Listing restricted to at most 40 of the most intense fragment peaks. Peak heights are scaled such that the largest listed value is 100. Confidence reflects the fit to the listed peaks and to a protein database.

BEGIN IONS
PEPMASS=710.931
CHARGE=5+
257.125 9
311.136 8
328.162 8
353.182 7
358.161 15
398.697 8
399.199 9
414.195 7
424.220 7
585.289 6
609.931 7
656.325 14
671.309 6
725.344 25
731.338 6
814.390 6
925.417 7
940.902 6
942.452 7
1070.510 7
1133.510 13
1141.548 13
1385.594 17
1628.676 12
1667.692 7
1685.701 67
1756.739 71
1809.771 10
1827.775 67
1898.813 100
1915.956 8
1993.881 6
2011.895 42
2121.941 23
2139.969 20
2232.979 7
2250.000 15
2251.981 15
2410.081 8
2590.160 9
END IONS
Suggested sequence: IEDLNASAQQAAAQQLAAAGGADHDHAGHSHGESSK (99%)
Modifications: none
Chemical formula: C144H224N50O56
Calculated monoisotopic mass: 3549.6217 Da
Share of listed intensity explained: 90%
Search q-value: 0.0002
Ion assignments:
y20	1898.813
y18	1756.739
y17	1685.701
y19	1827.775
y21	2011.895
b7-H2O	725.344
y22-H2O	2121.941
y22	2139.969
y13	1385.594
y23-H2O	2250.000
b3	358.161
b6	656.325
b11	1141.548
y11	1133.510
y16	1628.676
y19-H2O	1809.771
int(QQ)	257.125
int(AQQA)	399.199
y25	2410.081
int(AQQ)	328.162
b9	942.452
y9	925.417
y17-H2O	1667.692
b10	1070.510
y19^3	609.931
int(DLNA)	414.195
b5	585.289
b8	814.390
y20-H2O^2	940.902
y21^3	671.309
y7	731.338
y21-H2O	1993.881

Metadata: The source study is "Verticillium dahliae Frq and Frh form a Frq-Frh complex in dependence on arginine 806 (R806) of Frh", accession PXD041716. The sample was sourced from Verticillium dahliae JR2. The sample: strain: JR2; material: mycelium; medium: simulated xylem medium; time: 2 days; extract: GFP pull-down eluate. Proteins were proteolysed with trypsin. Instrument of acquisition: Q Exactive HF. The peak lists were processed by MaxQuant, which moves fragments of known charge to their 1+ m/z.